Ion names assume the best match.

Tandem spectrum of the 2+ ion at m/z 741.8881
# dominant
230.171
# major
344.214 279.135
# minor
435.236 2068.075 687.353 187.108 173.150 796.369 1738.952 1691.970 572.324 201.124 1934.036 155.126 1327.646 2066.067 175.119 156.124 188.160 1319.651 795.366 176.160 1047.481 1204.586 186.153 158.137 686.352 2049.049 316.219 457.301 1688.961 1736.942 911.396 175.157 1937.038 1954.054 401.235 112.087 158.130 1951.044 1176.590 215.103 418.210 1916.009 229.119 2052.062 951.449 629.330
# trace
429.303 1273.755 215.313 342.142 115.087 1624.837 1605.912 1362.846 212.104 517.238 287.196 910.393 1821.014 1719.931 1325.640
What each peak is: {"112.087": "imm(R-NH3)", "175.119": "y1+", "230.171": "intact tag", "287.196": "b1+", "316.219": "a2+", "344.214": "b2+", "401.235": "b3+", "629.330": "b5+", "686.352": "b6+"}
Ranking:
#1 (tmt)-GGGPMGPGSGPNLR, probable
Modified residues: a TMT 6/10/11-plex tag on the N-terminus
Formula: C59[13C]4H104N19[15N]O19S
Calculated mass: 1481.7612 Da
Bonds covered: 6 of 13
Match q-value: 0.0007
Observed mass: 1481.762 Da
Stretches of unproven order: P4-M5, P7-L13

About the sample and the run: Sample source (organism): Homo sapiens. The sample: strain: iPSC line with NKX2-1 GFP and SFTPC tdTomato reporters; material: iPSC-derived alveolar epithelial type 2 cells; genotype: doxycycline-inducible KRAS G12D in AAVS1; extract: whole proteome; tmt mix: doxycycline vs vehicle. Digestion of the proteins employed trypsin. The mass spectrometer used for acquisition was Q Exactive HF-X. Where isotope peaks gave a fragment's charge, it was converted to its singly charged m/z.